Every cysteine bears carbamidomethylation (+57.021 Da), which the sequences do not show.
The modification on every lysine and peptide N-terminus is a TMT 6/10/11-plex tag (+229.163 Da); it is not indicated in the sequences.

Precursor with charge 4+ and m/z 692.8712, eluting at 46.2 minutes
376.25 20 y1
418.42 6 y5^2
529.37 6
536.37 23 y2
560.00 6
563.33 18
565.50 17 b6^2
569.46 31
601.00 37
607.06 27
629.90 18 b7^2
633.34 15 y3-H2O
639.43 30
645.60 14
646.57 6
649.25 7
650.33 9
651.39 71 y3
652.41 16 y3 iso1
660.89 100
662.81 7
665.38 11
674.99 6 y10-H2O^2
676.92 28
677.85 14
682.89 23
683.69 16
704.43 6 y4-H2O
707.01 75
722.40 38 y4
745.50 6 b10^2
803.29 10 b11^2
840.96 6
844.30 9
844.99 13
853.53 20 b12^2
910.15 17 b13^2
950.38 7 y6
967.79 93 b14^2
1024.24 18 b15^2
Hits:
1. KVNETVESGSDTLDLADCK: almost certain
PTMs: only the fixed ones; Precursor error: +1.4 ppm; Intensity explained: 45%; Protein match: Leucine-rich repeat-containing protein 20 (Lrrc20, Q8CI70); Observed mass: 2767.456 Da

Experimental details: Species listed for the study: Homo sapiens and Mus musculus. Sample conditions: material: sorted blood reticulocytes; method: TMT multiplexed, SPS-MS3 with FAIMS; fraction: BPRP fraction 12. Cleavage enzyme: trypsin. Ion dissociation was performed by CID. Fragment tolerance: 0.5 m/z.